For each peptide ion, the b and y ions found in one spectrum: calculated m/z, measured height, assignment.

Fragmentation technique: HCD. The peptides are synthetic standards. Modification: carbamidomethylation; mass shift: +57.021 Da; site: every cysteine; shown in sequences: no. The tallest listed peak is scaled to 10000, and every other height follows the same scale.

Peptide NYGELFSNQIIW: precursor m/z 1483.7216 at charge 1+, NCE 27
<464.178, 3401> = b4
<577.262, 2300> = b5
<724.330, 3301> = b6
<811.362, 2700> = b7
<925.405, 2600> = b8
<1053.464, 10000> = b9
<1166.548, 9502> = b10
<1279.632, 4199> = b11

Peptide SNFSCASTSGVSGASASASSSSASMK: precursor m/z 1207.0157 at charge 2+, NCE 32
<147.113, 700> = y1
<202.082, 2900> = b2
<278.153, 800> = y2
<349.151, 1801> = b3
<365.185, 2400> = y3
<436.222, 1200> = y4
<523.254, 1801> = y5
<610.286, 2200> = y6
<667.250, 1100> = b6
<697.319, 3000> = y7
<754.282, 700> = b7
<784.351, 3999> = y8
<855.388, 2400> = y9
<942.420, 4099> = y10
<999.384, 300> = b10
<1013.457, 2400> = y11
<1098.452, 400> = b11
<1100.489, 5200> = y12
<1171.526, 1500> = y13
<1228.547, 3999> = y14
<1315.579, 10000> = y15
<1414.648, 1300> = y16
<1471.669, 4500> = y17
<1558.701, 4600> = y18
<1659.749, 2100> = y19
<1746.781, 2600> = y20
<1817.818, 1200> = y21
<1977.849, 400> = y22

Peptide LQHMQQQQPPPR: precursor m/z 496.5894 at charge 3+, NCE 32
<175.119, 300> = y1
<233.642, 1200> = y4(2+)
<242.150, 200> = b2
<272.172, 600> = y2
<319.658, 300> = b5(2+)
<369.224, 1700> = y3
<379.209, 900> = b3
<383.687, 1100> = b6(2+)
<447.716, 800> = b7(2+)
<466.277, 10000> = y4
<510.249, 500> = b4
<511.745, 100> = b8(2+)
<594.336, 900> = y5
<638.308, 1100> = b5
<722.394, 300> = y6
<766.366, 1000> = b6
<894.425, 600> = b7
<1022.484, 100> = b8

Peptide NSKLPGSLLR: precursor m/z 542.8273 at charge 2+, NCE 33
<175.119, 800> = y1
<202.082, 400> = b2
<321.700, 400> = y6(2+)
<330.177, 800> = b3
<442.290, 300> = y8(2+)
<443.261, 2000> = b4
<545.341, 400> = y5
<642.393, 10000> = y6
<755.477, 2500> = y7
<883.572, 400> = y8